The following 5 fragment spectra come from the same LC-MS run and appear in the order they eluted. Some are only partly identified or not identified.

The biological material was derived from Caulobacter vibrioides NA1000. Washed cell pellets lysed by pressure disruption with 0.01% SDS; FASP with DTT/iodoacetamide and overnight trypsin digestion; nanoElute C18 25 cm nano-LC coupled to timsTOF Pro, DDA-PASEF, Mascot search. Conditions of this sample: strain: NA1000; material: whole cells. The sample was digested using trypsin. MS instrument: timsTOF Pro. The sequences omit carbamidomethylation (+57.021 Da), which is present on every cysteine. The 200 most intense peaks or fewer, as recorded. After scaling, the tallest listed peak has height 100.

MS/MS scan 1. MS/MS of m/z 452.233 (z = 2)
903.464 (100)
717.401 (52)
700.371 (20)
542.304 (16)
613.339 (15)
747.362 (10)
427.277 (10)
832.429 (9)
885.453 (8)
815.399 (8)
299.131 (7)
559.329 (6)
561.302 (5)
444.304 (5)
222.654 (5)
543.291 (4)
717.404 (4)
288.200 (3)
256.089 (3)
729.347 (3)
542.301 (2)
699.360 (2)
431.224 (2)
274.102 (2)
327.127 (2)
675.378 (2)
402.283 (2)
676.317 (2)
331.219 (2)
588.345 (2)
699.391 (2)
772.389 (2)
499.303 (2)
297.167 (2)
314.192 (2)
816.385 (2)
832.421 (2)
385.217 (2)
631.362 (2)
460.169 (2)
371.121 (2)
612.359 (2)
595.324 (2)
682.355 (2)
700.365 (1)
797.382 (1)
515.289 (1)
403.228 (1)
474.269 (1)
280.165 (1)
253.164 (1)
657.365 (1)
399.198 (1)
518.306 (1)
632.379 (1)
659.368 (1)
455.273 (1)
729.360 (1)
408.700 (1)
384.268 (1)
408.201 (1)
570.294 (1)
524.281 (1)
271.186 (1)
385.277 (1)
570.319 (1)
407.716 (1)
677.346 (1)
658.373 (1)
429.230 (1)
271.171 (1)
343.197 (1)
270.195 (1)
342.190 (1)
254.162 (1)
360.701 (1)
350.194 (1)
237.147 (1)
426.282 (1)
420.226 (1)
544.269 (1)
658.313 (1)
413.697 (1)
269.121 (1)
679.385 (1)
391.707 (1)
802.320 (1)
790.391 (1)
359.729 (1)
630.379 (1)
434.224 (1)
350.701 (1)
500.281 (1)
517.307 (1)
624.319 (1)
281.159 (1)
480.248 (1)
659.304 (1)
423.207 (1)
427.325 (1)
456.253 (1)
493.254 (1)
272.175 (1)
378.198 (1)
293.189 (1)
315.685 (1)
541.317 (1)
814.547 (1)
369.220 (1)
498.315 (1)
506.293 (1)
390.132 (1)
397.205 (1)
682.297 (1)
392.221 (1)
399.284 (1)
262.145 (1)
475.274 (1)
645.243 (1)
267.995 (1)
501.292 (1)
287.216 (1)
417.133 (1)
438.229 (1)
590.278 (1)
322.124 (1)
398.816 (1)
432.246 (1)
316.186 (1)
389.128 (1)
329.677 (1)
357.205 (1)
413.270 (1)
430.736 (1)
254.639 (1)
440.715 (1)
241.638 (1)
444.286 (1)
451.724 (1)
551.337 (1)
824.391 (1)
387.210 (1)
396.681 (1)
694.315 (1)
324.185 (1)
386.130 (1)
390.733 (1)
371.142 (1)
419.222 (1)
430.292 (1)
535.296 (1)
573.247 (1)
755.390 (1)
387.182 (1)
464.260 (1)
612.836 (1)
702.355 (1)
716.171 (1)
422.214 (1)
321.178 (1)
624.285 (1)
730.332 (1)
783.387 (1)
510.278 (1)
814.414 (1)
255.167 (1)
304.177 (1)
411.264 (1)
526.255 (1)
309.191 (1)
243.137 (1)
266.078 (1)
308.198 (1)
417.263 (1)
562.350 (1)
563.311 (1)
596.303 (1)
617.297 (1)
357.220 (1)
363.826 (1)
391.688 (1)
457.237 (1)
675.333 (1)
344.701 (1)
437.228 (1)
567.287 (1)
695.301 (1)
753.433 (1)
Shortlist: unassigned
Neutral mass: 902.451 Da

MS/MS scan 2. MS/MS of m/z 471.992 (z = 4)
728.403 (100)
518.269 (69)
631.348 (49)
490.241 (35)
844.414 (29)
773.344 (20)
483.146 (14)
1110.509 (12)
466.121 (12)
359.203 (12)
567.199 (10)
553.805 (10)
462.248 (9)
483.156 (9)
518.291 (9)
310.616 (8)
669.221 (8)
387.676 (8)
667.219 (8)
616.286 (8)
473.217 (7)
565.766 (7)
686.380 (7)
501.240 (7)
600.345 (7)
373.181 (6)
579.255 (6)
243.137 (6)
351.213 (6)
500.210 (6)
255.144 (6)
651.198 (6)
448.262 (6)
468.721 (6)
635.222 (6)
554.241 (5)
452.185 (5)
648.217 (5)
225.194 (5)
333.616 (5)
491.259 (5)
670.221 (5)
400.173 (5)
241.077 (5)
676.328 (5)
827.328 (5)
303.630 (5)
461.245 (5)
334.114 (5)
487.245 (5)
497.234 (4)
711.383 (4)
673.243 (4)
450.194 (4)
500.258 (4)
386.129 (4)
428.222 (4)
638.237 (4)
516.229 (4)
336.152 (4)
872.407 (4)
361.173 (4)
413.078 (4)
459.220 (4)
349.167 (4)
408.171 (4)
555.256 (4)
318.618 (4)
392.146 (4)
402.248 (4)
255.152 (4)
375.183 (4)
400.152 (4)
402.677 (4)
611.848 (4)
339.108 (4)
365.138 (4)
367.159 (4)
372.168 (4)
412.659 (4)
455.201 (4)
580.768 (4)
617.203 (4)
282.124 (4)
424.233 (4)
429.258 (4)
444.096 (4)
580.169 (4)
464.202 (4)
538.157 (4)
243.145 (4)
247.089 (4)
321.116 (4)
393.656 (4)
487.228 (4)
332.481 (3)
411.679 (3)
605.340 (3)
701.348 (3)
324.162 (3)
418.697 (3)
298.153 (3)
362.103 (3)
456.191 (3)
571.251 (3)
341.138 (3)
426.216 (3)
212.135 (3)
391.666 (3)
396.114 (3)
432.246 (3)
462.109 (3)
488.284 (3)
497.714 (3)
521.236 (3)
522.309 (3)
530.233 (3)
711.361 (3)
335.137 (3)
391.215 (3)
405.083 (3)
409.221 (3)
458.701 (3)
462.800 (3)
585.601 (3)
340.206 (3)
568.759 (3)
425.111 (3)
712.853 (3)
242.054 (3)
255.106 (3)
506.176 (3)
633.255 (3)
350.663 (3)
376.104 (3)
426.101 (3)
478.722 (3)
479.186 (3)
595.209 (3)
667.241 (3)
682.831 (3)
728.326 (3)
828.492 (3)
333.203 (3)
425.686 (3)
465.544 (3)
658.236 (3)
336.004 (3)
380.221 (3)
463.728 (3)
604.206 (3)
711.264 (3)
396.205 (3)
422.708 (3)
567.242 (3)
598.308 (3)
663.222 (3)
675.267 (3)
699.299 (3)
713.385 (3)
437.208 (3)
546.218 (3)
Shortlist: no reliable match
Neutral mass: 1883.939 Da

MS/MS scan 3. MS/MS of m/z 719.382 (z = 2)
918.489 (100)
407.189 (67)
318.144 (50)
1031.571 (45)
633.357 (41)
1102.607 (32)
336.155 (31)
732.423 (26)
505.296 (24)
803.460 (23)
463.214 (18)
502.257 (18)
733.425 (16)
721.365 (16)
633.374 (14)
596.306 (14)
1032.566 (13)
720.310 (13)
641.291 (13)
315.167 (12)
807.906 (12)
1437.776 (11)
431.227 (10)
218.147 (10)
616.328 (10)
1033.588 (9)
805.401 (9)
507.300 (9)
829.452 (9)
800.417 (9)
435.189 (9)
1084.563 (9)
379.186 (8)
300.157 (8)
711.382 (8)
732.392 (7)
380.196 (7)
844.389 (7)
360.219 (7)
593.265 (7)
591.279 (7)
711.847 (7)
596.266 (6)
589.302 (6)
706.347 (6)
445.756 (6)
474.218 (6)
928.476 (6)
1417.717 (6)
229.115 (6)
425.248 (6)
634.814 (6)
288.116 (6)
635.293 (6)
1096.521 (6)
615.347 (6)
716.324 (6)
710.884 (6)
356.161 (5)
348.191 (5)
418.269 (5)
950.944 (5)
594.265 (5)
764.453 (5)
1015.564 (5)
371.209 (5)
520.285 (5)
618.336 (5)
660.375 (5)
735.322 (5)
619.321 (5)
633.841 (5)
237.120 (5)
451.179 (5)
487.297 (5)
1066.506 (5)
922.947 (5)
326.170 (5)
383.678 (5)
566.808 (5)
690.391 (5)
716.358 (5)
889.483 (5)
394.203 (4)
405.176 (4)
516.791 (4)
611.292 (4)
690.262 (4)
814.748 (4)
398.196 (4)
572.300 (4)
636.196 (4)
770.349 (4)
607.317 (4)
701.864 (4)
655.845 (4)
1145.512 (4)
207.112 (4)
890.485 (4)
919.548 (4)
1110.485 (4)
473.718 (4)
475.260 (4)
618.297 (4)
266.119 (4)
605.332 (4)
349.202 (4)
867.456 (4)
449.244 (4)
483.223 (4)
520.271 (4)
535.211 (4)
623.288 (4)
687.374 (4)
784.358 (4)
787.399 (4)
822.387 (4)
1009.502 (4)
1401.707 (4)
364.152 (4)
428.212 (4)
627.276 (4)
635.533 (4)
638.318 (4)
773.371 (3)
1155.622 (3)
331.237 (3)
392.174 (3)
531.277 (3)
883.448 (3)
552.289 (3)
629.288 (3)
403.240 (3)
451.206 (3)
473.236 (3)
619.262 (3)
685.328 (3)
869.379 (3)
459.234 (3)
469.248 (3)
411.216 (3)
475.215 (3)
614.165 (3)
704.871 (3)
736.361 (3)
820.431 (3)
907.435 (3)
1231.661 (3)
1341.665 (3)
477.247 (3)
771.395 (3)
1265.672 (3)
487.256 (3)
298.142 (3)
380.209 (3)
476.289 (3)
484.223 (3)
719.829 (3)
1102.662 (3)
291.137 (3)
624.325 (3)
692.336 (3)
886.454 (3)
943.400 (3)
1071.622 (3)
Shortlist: not identified
Neutral mass: 1436.749 Da

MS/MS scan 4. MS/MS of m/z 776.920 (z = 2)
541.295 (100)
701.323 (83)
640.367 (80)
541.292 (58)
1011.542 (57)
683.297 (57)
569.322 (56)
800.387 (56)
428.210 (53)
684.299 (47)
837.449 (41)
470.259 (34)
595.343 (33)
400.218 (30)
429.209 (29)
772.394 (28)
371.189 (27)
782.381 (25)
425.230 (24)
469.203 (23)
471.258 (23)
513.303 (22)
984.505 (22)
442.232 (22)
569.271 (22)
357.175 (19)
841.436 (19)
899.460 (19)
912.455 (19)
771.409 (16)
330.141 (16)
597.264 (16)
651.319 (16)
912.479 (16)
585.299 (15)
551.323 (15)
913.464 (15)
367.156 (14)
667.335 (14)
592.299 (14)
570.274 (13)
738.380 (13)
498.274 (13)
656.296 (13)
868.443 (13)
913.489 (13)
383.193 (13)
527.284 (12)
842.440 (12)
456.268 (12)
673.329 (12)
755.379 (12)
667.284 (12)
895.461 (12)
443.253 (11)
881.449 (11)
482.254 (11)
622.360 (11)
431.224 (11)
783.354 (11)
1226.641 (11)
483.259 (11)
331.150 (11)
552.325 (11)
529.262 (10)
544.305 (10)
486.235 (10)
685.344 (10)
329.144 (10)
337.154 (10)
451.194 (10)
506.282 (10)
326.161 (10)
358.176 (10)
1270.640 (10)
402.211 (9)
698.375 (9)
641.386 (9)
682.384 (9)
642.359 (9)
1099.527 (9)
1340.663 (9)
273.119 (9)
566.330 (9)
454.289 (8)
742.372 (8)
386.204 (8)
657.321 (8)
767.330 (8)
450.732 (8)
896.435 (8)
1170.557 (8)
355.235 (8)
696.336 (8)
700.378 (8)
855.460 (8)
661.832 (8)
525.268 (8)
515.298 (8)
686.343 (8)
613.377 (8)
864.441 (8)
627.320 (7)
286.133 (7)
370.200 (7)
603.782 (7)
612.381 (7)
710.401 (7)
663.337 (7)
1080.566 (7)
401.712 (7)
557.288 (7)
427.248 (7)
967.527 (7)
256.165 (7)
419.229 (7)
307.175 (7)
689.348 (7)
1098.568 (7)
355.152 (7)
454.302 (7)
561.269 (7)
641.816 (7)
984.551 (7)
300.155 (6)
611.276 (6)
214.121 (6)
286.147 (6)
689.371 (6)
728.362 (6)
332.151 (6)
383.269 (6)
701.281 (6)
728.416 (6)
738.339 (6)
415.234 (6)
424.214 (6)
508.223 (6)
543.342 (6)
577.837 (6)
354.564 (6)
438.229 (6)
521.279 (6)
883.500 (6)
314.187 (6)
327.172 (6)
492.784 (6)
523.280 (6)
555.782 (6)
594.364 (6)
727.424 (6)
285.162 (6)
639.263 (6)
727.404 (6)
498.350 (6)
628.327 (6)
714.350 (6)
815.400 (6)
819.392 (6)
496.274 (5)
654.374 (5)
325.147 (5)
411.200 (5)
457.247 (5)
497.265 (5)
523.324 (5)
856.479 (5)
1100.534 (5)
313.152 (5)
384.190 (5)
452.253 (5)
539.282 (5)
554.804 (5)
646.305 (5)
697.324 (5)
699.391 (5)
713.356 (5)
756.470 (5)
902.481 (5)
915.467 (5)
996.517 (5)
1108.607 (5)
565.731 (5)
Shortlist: unassigned
Neutral mass: 1551.825 Da

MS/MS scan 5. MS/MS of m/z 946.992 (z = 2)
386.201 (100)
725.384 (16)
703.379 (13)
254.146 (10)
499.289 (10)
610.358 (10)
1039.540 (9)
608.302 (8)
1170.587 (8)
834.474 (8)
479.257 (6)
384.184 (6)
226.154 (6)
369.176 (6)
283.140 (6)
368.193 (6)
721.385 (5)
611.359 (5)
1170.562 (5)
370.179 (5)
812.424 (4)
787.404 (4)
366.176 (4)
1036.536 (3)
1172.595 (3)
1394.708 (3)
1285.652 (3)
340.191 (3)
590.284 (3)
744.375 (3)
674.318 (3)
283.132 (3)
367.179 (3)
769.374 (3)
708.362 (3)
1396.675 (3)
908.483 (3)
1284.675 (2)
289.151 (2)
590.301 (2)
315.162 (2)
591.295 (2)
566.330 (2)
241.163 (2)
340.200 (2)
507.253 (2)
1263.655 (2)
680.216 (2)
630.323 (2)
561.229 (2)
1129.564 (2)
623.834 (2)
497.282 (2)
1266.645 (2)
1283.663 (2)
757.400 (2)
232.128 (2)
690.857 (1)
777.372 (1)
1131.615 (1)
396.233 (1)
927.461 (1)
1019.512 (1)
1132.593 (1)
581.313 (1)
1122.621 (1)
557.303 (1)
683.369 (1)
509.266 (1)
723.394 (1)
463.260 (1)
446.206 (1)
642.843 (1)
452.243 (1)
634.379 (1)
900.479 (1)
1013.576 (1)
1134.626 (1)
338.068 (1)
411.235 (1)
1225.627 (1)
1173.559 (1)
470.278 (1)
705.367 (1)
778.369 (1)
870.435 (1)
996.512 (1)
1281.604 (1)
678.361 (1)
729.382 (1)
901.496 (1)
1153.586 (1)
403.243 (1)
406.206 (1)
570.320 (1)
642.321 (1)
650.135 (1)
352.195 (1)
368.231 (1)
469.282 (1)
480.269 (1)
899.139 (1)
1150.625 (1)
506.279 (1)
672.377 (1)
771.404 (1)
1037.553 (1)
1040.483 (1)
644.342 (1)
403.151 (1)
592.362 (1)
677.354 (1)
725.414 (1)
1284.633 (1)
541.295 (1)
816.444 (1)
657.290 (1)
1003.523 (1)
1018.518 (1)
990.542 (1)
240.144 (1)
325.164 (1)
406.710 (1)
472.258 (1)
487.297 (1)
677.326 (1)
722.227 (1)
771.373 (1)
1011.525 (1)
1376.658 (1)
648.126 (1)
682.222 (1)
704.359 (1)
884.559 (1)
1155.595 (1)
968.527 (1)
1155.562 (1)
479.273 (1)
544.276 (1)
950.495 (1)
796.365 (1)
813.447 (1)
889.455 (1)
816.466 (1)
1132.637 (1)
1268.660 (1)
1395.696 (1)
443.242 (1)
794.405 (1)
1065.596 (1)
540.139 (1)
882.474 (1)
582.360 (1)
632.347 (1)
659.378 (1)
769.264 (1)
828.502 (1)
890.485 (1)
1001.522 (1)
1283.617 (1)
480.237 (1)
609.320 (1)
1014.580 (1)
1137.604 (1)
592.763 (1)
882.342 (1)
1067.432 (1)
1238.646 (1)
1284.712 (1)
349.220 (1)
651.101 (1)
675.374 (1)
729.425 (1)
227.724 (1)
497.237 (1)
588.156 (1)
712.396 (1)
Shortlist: unassigned
Neutral mass: 1891.969 Da